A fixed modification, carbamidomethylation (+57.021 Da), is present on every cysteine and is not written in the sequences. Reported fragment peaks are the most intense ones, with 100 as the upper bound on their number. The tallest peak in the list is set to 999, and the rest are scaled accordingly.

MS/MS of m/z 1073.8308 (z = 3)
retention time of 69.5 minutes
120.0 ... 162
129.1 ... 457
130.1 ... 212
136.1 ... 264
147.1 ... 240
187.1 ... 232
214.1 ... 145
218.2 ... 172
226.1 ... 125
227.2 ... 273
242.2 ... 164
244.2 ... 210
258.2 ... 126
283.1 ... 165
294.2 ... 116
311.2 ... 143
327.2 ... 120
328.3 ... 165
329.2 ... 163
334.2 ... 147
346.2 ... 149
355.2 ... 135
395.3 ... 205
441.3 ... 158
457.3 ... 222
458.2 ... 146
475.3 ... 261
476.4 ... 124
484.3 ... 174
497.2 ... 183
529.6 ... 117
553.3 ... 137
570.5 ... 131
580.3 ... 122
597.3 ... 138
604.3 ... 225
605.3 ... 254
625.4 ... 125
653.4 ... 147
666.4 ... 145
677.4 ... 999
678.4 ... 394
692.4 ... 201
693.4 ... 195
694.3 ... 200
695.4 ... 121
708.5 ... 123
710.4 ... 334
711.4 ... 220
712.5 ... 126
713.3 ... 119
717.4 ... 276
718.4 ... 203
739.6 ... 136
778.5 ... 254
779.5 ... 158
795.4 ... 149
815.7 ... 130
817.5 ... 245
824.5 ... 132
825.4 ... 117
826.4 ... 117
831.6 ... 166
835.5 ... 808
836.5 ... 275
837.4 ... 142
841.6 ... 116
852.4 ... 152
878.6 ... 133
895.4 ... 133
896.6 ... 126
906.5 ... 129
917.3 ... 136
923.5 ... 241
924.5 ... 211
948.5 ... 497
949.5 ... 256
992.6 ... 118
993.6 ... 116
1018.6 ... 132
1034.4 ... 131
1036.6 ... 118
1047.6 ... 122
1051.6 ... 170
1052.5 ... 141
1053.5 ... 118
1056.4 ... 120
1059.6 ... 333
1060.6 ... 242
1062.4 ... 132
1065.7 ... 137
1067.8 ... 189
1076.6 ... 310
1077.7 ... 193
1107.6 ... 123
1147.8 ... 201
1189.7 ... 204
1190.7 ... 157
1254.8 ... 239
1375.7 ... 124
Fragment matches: 147.1 -> y1 | 294.2 -> y2 | 395.3 -> y3 | 580.3 -> y5 | 677.4 -> y6 | 778.5 -> y7 | 835.5 -> y8 | 948.5 -> y9 | 1076.6 -> y10 | 1189.7 -> y11 | 1375.7 -> y13 | 187.1 -> b2 | 258.2 -> b3 | 355.2 -> b4 | 484.3 -> b5 | 694.3 -> b7 | 795.4 -> b8 | 129.1 -> y1-H2O | 817.5 -> y8-H2O | 1059.6 -> y10-NH3 | 327.2 -> a4 | 553.3 -> a6 | 120.0 -> immonium F | 136.1 -> immonium Y | 678.4 -> y6 isotope | 779.5 -> y7 isotope | 836.5 -> y8 isotope | 949.5 -> y9 isotope | 1060.6 -> y10-NH3 isotope | 1077.7 -> y10 isotope | 1190.7 -> y11 isotope
Peptide call: GEAPEPLTDYM(+15.99)DAQYFGEIQIGTPGQTFK (confidence 99%)
Mods: oxidation on M11
Chemical formula: C144H211N33O49S
Calculated mass: 3218.4754 Da
Precursor mass error: -1.5 ppm
Matched intensity: 43%
Cleavages seen: 17 of 28
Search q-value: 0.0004
Species: Exaiptasia diaphana
Order taken from the database: G1-E2, P6-L7, D9-F16, G17-E18, G25-Q26

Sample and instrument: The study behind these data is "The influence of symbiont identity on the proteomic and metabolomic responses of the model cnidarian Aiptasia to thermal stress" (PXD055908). Organism: Exaiptasia diaphana. Conditions of this sample: material: host tissue fraction (symbionts removed). Digest: trypsin. The instrument was Orbitrap Fusion Lumos, and the fragmentation method was HCD. Fragment masses are of low resolution, good to about 0.5 m/z.